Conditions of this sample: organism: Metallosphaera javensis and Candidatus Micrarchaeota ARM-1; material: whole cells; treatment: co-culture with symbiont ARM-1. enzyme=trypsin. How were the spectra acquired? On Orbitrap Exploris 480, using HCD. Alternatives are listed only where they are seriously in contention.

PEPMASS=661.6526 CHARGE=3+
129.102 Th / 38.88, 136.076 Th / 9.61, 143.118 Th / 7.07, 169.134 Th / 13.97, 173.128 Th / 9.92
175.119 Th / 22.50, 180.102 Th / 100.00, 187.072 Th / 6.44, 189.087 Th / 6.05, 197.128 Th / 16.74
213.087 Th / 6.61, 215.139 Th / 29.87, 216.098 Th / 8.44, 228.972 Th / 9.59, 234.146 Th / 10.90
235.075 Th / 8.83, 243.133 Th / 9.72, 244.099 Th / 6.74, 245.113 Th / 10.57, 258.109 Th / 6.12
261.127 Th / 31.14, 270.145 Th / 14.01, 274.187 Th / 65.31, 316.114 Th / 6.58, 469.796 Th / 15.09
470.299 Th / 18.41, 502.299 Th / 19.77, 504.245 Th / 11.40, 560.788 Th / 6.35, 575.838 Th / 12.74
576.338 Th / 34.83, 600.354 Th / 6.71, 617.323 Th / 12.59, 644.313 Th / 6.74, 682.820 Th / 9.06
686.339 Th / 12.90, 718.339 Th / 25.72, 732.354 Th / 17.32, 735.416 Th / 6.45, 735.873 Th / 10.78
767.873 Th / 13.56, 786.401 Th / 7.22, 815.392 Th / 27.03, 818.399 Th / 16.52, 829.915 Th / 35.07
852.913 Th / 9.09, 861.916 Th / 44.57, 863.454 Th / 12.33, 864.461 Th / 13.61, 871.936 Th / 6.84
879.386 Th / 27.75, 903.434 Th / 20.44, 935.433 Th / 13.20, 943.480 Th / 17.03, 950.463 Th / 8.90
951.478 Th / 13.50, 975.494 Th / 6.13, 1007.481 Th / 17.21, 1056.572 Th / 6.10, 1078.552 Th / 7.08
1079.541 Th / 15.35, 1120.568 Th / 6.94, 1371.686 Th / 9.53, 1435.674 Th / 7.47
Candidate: IM(ox)STVADELKM(ox)DDVEVR - very high
Chemical formula: C81H139N21O32S2
Calculated monoisotopic mass: 1981.9336 Da
Precursor mass error: +1.2 ppm
Explained intensity: 51%
Marked peaks:
  274.19 y2
  861.92 y15++
  829.92 y15-CH4SO++
  261.13 b2
  879.39 y7
  815.39 y7-CH4SO
  718.34 y12++
  175.12 y1
  903.43 y16-CH4SO++
  502.30 y4
  732.35 y6
  1007.48 y8
  943.48 y8-CH4SO
  197.13 b2-CH4SO
  818.40 y14++
  767.87 y13++
  935.43 y16++
  686.34 y12-CH4SO++
  617.32 y5
  504.25 y8++
  735.87 y13-CH4SO++
  852.91 y15-H2O++
  682.82 y11++
  1435.67 y12
  786.40 y14-CH4SO++
  1120.57 y9
  316.11 internal ADE
  560.79 y9++
  1056.57 y9-CH4SO